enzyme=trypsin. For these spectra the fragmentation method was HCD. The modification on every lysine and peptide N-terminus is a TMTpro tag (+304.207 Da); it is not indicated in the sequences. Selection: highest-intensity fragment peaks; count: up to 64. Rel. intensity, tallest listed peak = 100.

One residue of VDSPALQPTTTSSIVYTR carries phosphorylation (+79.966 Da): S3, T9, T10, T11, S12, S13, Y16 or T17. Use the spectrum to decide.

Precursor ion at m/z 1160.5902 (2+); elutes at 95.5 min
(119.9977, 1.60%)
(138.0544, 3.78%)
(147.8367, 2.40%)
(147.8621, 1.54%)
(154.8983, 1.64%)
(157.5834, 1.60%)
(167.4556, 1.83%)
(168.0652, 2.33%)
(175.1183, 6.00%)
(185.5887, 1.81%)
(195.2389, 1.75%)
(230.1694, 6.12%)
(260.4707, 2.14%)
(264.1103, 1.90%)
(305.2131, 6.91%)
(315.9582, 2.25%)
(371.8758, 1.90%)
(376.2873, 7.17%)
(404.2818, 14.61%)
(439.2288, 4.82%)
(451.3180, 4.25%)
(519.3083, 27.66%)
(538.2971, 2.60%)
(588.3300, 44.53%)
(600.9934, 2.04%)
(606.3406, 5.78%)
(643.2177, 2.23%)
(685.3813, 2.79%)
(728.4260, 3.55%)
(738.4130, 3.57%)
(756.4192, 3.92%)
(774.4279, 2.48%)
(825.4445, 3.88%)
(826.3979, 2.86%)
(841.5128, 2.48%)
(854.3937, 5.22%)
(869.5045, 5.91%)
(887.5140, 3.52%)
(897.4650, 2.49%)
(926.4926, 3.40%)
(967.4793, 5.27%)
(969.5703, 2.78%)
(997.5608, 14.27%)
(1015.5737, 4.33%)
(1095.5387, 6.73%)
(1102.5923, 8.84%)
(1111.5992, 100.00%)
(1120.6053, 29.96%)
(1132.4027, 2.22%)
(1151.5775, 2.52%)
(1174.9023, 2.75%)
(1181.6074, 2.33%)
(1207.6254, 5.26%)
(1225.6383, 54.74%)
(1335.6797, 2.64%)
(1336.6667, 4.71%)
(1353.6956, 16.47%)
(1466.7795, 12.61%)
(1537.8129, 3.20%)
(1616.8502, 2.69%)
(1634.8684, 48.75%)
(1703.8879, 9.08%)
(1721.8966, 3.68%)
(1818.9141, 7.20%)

The site that agrees with y11 at 1225.6383, y12 at 1353.6956 and y15 at 1634.8684 is S3 and not T9. On the basis of y11 at 1225.6383, y12 at 1353.6956 and y15 at 1634.8684, the site that fits is S3, not T10. What is seen for y11 at 1225.6383, y12 at 1353.6956 and y15 at 1634.8684 fits S3 and does not fit T11. The site is S3: VDS(+79.97)PALQPTTTSSIVYTR.

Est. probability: 0.99
Fragment annotation: 175.1183 = y1; 305.2131 = tag ion; 376.2873 = a1; 404.2818 = b1; 439.2288 = y3; 519.3083 = b2; 538.2971 = y4; 588.3300 = b3-H3PO4; 685.3813 = b4-H3PO4; 738.4130 = y6; 756.4192 = b5-H3PO4; 825.4445 = y7; 826.3979 = a5; 854.3937 = b5; 869.5045 = b6-H3PO4; 926.4926 = y8; 967.4793 = b6; 997.5608 = b7-H3PO4; 1095.5387 = b7; 1111.5992 = parent-H3PO4 2+; 1151.5775 = parent-H2O 2+; 1207.6254 = y11-H2O; 1225.6383 = y11; 1335.6797 = y12-H2O; 1336.6667 = y12-NH3; 1353.6956 = y12; 1466.7795 = y13; 1537.8129 = y14; 1616.8502 = y15-H2O; 1634.8684 = y15; 1703.8879 = y16-H3PO4; 1818.9141 = y17-H3PO4